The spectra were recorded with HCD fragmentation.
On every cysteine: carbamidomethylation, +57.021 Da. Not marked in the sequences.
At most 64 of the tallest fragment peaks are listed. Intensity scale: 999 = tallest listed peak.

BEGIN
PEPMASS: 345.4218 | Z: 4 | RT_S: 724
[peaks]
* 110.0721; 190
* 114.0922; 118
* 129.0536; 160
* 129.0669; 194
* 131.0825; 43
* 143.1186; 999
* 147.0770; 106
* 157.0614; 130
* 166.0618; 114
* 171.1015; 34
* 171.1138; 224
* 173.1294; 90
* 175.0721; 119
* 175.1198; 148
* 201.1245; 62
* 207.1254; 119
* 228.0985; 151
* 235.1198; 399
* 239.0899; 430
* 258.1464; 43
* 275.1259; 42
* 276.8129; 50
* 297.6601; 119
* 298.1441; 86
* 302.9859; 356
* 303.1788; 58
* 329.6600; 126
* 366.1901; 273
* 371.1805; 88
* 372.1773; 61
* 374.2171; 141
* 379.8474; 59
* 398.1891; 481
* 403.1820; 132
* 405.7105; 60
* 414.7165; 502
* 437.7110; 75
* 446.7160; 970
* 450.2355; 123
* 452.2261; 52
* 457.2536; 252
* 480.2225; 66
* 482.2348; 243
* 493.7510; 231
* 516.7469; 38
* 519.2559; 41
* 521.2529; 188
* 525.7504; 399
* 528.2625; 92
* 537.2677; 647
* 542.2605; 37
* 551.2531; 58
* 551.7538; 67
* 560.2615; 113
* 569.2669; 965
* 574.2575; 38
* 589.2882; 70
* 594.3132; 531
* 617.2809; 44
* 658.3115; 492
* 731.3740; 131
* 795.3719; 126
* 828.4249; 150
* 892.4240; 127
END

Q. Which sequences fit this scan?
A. {"AGLSSAPHHM[+15.9949]AQR": "99%"}

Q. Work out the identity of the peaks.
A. y7++ = 446.7160, y10++ = 569.2669, y10-CH4SO++ = 537.2677, y5-CH4SO+ = 594.3132, y7-CH4SO++ = 414.7165, y5+ = 658.3115, y6++ = 398.1891, y9++ = 525.7504, y6-CH4SO++ = 366.1901, y4-CH4SO+ = 457.2536, y8++ = 482.2348, y9-CH4SO++ = 493.7510, b2+ = 129.0669, H immonium = 110.0721, y4+ = 521.2529, y7-CH4SO+ = 828.4249, y1+ = 175.1198, y3+ = 374.2171, y6-CH4SO+ = 731.3740, y7+ = 892.4240, y6+ = 795.3719, y5++ = 329.6600, y8-CH4SO++ = 450.2355, y5-CH4SO++ = 297.6601, y10-H2O++ = 560.2615, y7+++ = 298.1441, internal PHH = 372.1773, y10+++ = 379.8474, y2+ = 303.1788, internal GLS = 258.1464, y9-H2O++ = 516.7469

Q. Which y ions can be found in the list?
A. y1, y2, y3, y4, y5, y6, y7, y8, y9 and y10.

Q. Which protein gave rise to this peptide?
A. Ankyrin repeat domain-containing protein 55 (ANKRD55, Q3KP44), residues 457 to 469.

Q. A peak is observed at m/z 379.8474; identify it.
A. At m/z 379.8474: y10+++, corresponding to the last 10 residues (SSAPHHMAQR), charge 3+.